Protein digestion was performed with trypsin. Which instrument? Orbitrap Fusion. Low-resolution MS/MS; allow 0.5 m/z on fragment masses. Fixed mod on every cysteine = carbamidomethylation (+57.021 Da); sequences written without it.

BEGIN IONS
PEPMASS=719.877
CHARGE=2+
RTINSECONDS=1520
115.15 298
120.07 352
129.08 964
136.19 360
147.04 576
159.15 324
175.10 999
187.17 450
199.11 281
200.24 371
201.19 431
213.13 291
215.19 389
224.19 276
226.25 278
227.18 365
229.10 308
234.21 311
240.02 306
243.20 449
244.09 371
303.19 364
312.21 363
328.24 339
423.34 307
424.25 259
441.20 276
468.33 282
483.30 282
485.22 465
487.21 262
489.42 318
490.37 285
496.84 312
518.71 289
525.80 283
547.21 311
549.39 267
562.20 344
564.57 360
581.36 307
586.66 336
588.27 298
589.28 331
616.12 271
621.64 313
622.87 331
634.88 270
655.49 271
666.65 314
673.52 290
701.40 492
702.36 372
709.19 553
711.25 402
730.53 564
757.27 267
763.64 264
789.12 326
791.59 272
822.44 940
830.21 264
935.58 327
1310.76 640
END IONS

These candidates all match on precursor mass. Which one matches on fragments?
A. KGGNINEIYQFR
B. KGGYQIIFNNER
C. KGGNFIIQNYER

The answer is KGGNFIIQNYER, option C. b and y ions matched in the spectrum: 5 for A, 4 for B and 11 for C.

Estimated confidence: very high
Assignments:
imm F: 120.07
imm Y: 136.19
y1: 175.10
a3: 215.19
b3-NH3: 226.25
b3: 243.20
y7^2: 468.33
b5-NH3: 487.21
y4: 581.36
y5: 709.19
p-H2O^2: 711.25
b7: 730.53
y6: 822.44
y7: 935.58
y11: 1310.76